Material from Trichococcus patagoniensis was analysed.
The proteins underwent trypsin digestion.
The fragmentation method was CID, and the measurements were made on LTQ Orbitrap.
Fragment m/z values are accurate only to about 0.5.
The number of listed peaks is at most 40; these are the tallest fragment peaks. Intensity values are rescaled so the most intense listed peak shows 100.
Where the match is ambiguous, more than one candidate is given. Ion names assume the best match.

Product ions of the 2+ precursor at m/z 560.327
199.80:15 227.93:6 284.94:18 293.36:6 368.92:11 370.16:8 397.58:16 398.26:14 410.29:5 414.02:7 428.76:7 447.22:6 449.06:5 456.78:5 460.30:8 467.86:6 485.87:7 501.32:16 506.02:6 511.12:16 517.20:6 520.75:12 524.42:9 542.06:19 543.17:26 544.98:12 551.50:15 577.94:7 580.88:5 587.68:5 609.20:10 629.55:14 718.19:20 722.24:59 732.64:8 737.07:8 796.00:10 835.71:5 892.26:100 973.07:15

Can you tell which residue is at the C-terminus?
K = lysine.

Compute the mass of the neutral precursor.
First m/z − 1.00728, then × 2: 1118.639 Da.

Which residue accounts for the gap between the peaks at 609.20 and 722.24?
Between the peaks lies a gap of 113.04, matching leucine or isoleucine (L/I), for which the residue mass is 113.08.

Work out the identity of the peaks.
- y5+, 609.20
- y6+, 722.24
- y8+, 892.26
- b2+, 227.93
- b3+, 284.94
- b4+, 398.26
- b5+, 511.12
- a2+, 199.80

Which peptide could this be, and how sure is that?
NLGLISEVFK, almost certain

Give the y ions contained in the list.
y5, y6 and y8.